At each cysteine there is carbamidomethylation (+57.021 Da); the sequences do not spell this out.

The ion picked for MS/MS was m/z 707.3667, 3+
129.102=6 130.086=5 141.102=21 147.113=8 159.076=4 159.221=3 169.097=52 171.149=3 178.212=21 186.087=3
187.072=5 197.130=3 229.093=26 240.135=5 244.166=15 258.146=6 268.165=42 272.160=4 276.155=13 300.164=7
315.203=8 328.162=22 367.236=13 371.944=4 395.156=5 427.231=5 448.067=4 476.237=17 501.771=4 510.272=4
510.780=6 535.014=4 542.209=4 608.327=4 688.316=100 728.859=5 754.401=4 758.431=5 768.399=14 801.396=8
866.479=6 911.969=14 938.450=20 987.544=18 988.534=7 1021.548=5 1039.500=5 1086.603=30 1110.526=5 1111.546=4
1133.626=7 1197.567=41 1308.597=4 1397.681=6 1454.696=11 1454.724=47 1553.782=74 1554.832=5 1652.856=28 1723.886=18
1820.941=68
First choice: ADIPAVVGTVSATHIPDAEEK (confidence 0.99)
Mods: none; Chemical formula: C92H150N24O33; Calculated mass: 2119.0797 Da; Precursor mass error: -0.7 ppm; Protein match: Actin-like protein 6A isoform X1 (LOC113499955, A0A7E5W841); Precursor neutral mass: 2119.078 Da; Residues whose order the peaks leave open: A1-D2, T9-V10, P16-D17, A18-E19
Matched peaks: y1-H2O at 129.102; y1-NH3 at 130.086; internal PA-CO at 141.102; y1 at 147.113; a2 at 159.076; internal PA at 169.097; b2 at 187.072; y2-H2O at 258.146; internal PAV at 268.165; a3 at 272.160; y2 at 276.155; internal PAVV at 367.236; y4 at 476.237; internal PDAEE at 542.209; y6 at 688.316; y15-H2O(2+) at 768.399; y7 at 801.396; y8 at 938.450; y9 at 1039.500; y10 at 1110.526; y11 at 1197.567; y13 at 1397.681; y14 at 1454.724; y15 at 1553.782; y16 at 1652.856; y17 at 1723.886; y18 at 1820.941

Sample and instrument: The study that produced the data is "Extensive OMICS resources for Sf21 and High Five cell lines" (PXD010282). Species in the dataset: Spodoptera frugiperda and Trichoplusia ni. Sample details: strain: High Five; material: cells; extract: tryptic peptides, high pH reversed-phase prefractionated; method: MaxQuant Andromeda peak list, HCD FTMS. Proteolysis was carried out with trypsin. The peak lists were processed by MaxQuant, which moves fragments of known charge to their 1+ m/z.